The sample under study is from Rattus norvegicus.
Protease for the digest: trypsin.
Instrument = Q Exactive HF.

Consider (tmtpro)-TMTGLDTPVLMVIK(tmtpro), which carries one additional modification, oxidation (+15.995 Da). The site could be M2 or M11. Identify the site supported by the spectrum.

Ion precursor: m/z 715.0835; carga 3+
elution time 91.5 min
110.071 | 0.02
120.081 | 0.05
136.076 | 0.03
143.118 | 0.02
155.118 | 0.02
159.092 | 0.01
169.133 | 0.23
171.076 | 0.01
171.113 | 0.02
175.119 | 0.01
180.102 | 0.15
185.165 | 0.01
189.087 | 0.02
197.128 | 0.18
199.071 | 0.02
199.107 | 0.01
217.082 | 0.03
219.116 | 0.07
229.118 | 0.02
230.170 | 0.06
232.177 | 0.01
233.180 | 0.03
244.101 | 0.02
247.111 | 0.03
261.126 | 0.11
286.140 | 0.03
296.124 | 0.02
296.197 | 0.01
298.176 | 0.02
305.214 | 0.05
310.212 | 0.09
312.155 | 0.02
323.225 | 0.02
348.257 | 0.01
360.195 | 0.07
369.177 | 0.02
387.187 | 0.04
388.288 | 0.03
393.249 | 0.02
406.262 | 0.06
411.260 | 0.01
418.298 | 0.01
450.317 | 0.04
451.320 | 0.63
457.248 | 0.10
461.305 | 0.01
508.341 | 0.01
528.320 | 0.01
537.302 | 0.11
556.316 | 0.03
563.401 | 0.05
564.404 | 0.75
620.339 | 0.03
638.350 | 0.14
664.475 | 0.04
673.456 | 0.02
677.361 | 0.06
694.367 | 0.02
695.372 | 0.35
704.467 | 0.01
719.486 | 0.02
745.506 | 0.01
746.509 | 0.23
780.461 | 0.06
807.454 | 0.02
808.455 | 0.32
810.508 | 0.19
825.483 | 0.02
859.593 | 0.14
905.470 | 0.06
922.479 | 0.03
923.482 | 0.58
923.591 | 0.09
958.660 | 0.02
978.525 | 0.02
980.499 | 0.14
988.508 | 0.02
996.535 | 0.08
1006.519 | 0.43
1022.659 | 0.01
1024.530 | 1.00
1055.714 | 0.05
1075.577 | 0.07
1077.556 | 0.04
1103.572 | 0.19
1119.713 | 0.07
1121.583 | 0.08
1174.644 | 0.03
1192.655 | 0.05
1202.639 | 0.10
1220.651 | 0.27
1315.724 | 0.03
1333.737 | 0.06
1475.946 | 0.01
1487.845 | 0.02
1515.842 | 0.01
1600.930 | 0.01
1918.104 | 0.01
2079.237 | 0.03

(tmtpro)-TMTGLDTPVLM(ox)VIK(tmtpro), with M11 as the site. Modification at M11 explains b4 at 695.372, b6 at 923.482 and b7 at 1024.530; modification at M2 does not.

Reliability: 99%
Peak identities: 1024.53 [b7], 564.40 [y2], 451.32 [y1], 923.48 [b6], 1006.52 [b7-H2O], 695.37 [b4], 808.46 [b5], 1220.65 [b9], 746.51 [y4-CH4SO], 169.13 [internal PV-CO], 1103.57 [b8-H2O], 810.51 [y4], 197.13 [internal PV], 859.59 [y5-CH4SO], 638.35 [b3], 261.13 [internal LM(ox)], 537.30 [b2], 457.25 [internal PVLM(ox)], 1202.64 [b9-H2O], 923.59 [y5], 310.21 [internal PVL], 996.54 [a7], 1121.58 [b8], 360.20 [internal VLM(ox)], 219.12 [internal M(ox)V-CO], 1119.71 [y7], 406.26 [b1], 677.36 [b4-H2O], 1333.74 [b10], 905.47 [b6-H2O], 780.46 [a5], 305.21 [intact tag], 1192.66 [a9], 1055.71 [y7-CH4SO], 387.19 [internal TGLD], 1315.72 [b10-H2O], 247.11 [internal M(ox)V], 217.08 [internal DT], 286.14 [internal GLD], 620.34 [b3-H2O], 556.32 [internal PVLM(ox)V], 958.66 [y6-CH4SO], 298.18 [internal TPV], 171.11 [internal GL], 199.07 [internal DT-H2O], 229.12 [internal LD], 143.12 [internal GL-CO], 189.09 [internal DT-CO], 1022.66 [y6], 199.11 [internal TP], 1515.84 [b12-CH4SO], 411.26 [internal TPVL]